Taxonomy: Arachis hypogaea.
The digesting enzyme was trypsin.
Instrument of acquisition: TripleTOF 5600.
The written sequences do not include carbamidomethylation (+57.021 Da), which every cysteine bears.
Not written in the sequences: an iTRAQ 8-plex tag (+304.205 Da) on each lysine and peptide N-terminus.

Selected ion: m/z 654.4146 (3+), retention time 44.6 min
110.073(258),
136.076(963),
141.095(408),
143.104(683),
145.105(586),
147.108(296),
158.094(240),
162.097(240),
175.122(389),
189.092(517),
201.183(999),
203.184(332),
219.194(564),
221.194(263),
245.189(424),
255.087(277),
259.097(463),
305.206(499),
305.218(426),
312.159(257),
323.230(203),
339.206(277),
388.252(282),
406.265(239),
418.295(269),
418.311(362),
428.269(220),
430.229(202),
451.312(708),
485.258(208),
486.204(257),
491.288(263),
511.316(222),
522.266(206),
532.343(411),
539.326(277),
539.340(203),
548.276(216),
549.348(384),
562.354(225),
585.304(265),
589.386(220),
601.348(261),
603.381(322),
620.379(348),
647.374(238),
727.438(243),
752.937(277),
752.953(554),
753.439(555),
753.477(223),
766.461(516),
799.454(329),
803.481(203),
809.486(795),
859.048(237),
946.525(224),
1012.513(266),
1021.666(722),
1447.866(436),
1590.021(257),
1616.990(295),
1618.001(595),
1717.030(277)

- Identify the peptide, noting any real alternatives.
  #1 NGLKPSELGLVLL - secure

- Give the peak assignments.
  245.189 is y2 | 603.381 is b6^2+ | 752.953 is b9^2+ | 809.486 is b10^2+ | 1021.666 is b4 | 1447.866 is b8 | 1618.001 is b10 | 1717.030 is b11